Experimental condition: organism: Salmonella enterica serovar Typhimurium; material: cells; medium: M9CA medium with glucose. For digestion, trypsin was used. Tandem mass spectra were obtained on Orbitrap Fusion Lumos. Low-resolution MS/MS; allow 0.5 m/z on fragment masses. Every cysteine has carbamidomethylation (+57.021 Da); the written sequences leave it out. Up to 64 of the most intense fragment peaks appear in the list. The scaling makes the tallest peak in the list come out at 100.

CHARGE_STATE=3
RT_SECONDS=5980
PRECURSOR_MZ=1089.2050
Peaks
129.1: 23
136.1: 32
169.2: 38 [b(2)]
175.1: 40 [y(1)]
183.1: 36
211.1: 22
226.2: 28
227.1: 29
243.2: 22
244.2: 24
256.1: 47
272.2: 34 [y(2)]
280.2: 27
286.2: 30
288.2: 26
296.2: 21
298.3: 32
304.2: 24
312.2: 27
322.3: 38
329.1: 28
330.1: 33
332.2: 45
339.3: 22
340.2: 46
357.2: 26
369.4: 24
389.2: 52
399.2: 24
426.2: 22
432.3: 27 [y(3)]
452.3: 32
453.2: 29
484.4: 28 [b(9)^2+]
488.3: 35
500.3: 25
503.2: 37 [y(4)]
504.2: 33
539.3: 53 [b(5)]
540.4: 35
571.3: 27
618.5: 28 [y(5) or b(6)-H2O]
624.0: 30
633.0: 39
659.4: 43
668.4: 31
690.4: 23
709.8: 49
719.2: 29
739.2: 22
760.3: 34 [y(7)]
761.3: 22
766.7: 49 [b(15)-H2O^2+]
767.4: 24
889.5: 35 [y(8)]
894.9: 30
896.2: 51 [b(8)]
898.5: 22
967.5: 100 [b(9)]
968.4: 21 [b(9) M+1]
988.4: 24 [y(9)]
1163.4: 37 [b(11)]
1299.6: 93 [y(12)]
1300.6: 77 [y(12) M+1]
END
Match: APLQEPEMAPVTATISDTLPITVEAADACPR via the M+1 peak [favoured]